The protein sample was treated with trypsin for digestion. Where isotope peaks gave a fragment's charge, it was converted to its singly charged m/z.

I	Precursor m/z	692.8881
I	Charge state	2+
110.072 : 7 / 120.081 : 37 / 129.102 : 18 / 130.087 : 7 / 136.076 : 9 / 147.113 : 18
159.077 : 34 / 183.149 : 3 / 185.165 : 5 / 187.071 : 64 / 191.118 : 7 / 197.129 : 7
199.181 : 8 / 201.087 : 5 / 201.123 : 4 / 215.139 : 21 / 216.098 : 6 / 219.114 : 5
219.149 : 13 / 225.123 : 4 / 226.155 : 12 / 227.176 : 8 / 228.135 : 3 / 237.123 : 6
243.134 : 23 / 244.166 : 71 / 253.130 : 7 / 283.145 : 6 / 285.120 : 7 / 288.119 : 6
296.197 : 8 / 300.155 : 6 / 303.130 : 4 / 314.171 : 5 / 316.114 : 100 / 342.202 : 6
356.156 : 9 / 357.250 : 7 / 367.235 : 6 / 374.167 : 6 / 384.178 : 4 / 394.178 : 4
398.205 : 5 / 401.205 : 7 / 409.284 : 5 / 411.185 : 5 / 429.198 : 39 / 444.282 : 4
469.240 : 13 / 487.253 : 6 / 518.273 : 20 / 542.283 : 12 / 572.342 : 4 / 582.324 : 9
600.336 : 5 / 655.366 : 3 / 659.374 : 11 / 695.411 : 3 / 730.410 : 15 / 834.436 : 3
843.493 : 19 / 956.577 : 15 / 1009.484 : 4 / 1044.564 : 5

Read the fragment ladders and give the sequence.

Precursor m/z 692.8881 at 2+ works out to 1383.762 Da neutral mass.

In the y series, reading runs from the C-terminus and begins at water plus a proton (19.018):
y1 147.113: +128.095 = K
y2 244.166: +97.053 = P
y3 357.250: +113.084 = L/I
y4 444.282: +87.032 = S
y5 572.342: +128.060 = Q
y6 659.374: +87.032 = S
y7 730.410: +71.036 = A
y8 843.493: +113.083 = L/I
y9 956.577: +113.084 = L/I
Subtracting the last y ion from MH+: 428.19 = an open gap

b ions: N-terminus first, starting mass one proton (1.007):
b ion 187.071: +186.064 = tentatively W, or A + D, or E + G, order unknown
b ion 316.114: +129.043 = E
b ion 429.198: +113.084 = L/I
b ion 542.283: +113.085 = L/I
b ion 655.366: +113.083 = L/I

The steps fix [186.064 Da]ELLLASQSLPK, where a mass stands for residues that they leave open. L stands for leucine or isoleucine, which have the same mass.

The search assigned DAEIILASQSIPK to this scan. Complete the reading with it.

Gap 186.064 -> DA (186.064)
Whole peptide: calculated 1383.761 Da, measured 1383.762.

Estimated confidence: almost certain, 99%
Fragment assignments: 129.102 y1-H2O, 130.087 y1-NH3, 147.113 y1, 159.077 a2, 187.071 b2, 199.181 II-CO internal, 201.087 AE internal, 201.123 SI internal, 215.139 EI-CO internal, 216.098 SQ internal, 225.123 EI-H2O internal, 226.155 y2-H2O, 227.176 II internal, 243.134 EI internal, 244.166 y2, 285.120 SQS-H2O internal, 288.119 a3, 303.130 SQS internal, 314.171 AEI internal, 316.114 b3, 357.250 y3, 374.167 ASQS internal, 401.205 a4, 411.185 b4-H2O, 429.198 b4, 444.282 y4, 542.283 b5, 572.342 y5, 655.366 b6, 659.374 y6, 730.410 y7, 843.493 y8, 956.577 y9